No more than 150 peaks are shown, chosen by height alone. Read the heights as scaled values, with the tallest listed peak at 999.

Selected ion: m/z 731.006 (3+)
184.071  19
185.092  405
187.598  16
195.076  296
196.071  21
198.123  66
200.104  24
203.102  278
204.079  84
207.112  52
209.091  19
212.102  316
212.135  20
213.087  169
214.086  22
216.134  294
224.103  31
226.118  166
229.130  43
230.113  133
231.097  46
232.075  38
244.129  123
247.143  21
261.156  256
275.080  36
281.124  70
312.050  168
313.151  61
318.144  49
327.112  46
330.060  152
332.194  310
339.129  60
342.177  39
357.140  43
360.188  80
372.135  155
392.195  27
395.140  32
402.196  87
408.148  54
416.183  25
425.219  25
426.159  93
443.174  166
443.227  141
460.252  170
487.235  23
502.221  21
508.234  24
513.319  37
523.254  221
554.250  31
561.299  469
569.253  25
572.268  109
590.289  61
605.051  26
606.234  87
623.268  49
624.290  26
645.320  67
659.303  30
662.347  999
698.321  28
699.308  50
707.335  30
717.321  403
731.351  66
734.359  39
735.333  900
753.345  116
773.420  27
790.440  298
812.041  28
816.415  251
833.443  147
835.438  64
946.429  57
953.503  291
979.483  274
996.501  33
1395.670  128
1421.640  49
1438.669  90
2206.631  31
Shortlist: {"ETGSSKYPNC[Carbamidomethyl]AYK[Carbamyl]TTQANK": "90%"}
Modifications: carbamidomethylation on C10 and carbamylation on K13 | Elemental formula: C91H143N27O34S | Theoretical neutral mass: 2190.0011 Da | Neutral mass: 2189.996 Da | Residues the ladder does not order: E1-T2, G3-K6, P8-A11, N18-K19
Assignments: 198.12 -> int. SK-18, 200.10 -> int. QA, 203.10 -> a2, 204.08 -> int. C[Carbamidomethyl]A-28, 212.10 -> int. PN, 213.09 -> b2-18, 216.13 -> int. SK, 230.11 -> int. TQ, 231.10 -> b2, 232.08 -> int. C[Carbamidomethyl]A, 244.13 -> y2-17, 261.16 -> y2, 275.08 -> int. NC[Carbamidomethyl], 332.19 -> y3, 357.14 -> b4-18, 360.19 -> int. GSSK, 372.14 -> int. PNC[Carbamidomethyl], 395.14 -> int. C[Carbamidomethyl]AY, 402.20 -> int. TTQA, 443.17 -> int. PNC[Carbamidomethyl]A, 443.23 -> y4-17, 460.25 -> y4, 561.30 -> y5, 572.27 -> b6-18, 590.29 -> b6, 606.23 -> int. PNC[Carbamidomethyl]AY, 645.32 -> y6-17, 662.35 -> y6, 735.33 -> b7-18, 753.35 -> b7, 816.42 -> y7-17, 833.44 -> y7, 946.43 -> b9-18, 979.48 -> y8-17, 996.50 -> y8, 1421.64 -> y12-17, 1438.67 -> y12

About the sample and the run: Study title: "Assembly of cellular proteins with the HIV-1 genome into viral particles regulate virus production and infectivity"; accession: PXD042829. Taxon: Homo sapiens. Experimental condition: strain: SupT1; material: virion RNA interactome capture eluate (oligo(dT) capture of purified viral particles). Proteolysis: trypsin. The experiment used Q Exactive as its mass spectrometer. Fragment peaks have been charge-reduced to 1+ wherever their charge could be determined.